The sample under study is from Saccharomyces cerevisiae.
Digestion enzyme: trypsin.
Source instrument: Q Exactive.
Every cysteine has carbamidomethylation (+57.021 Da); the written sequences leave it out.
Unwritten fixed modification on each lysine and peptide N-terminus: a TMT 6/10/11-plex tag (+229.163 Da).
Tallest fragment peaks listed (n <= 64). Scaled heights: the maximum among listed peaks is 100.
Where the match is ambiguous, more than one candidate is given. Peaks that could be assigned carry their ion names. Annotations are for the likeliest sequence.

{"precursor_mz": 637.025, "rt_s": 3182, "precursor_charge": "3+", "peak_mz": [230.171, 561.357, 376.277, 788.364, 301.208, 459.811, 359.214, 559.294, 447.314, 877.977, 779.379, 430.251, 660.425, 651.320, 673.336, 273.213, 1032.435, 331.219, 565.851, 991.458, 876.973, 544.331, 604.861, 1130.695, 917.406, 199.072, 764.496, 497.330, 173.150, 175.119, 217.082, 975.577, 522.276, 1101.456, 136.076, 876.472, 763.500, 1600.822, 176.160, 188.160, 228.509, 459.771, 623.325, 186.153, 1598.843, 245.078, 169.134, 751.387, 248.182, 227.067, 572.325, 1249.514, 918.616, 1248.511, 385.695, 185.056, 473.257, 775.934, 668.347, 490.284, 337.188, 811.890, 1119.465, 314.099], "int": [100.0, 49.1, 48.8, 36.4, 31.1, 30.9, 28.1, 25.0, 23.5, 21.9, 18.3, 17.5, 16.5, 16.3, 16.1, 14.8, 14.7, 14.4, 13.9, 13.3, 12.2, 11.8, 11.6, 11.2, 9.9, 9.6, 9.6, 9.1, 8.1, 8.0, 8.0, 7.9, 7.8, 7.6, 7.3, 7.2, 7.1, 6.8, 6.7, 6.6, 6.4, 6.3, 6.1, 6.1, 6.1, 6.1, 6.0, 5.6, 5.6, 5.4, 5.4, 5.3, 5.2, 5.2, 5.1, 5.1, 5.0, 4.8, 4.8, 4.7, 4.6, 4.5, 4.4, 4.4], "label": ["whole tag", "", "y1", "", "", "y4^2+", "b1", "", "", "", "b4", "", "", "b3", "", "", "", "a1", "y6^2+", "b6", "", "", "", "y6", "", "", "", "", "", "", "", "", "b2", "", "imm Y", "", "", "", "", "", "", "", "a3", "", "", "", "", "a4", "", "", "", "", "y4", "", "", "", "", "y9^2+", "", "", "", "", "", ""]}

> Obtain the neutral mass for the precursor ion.
By the relation M = (m/z − 1.00728) × 3, M is 1908.053 Da.

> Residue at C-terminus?
K, that is, lysine.

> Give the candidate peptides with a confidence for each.
EYEQPDANKK
Confidence: almost certain
Could also be: none
Probable co-eluting peptide: EAENDEDSEVNAK/3 at m/z 636.64, with 430.251 b2, 447.314 y2, 559.294 b3, 561.357 y3, 660.425 y4, 673.336 b4, 788.364 b5, 917.406 b6, 1032.435 b7, 1119.465 b8, 1248.511 b9